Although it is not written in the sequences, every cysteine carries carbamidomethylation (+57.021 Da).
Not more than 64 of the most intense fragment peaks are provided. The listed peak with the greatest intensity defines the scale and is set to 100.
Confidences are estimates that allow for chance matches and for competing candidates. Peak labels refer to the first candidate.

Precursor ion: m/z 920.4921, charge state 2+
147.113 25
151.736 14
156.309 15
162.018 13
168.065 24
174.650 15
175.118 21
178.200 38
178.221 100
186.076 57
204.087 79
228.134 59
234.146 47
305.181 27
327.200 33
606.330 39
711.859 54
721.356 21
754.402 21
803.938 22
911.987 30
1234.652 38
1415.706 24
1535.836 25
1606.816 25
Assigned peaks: 147.113 y1, 234.146 y2, 305.181 y3, 606.330 y6, 721.356 y7, 228.134 b2, 327.200 b3, 1234.652 b11, 711.859 b13(2+), 1606.816 b15, 911.987 parent-NH3(2+)
Rank 1: LNVVGTHRIEDGMLASK
Conf.: almost certain, 99%
Mods: none | Chemical formula: C78H134N24O25S | Monoisotopic mass: 1838.9673 Da | Matched intensity: 46% | Cleavages seen: 8 of 16 | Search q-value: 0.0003 | Source protein: Vitellogenin domain-containing protein (EGK_05097, G7N9H7) | Organism: Macaca mulatta | Precursor neutral mass: 1838.970 Da

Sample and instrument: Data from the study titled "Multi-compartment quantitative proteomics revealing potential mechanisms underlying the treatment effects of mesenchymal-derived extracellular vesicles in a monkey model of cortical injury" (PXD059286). Sample species: Macaca mulatta. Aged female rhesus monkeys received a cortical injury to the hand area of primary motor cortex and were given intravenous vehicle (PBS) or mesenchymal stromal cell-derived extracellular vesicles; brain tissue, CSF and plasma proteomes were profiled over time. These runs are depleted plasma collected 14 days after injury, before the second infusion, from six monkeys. Digestion: trypsin. For these measurements the instrument was Orbitrap Fusion Lumos and fragmentation was done by HCD.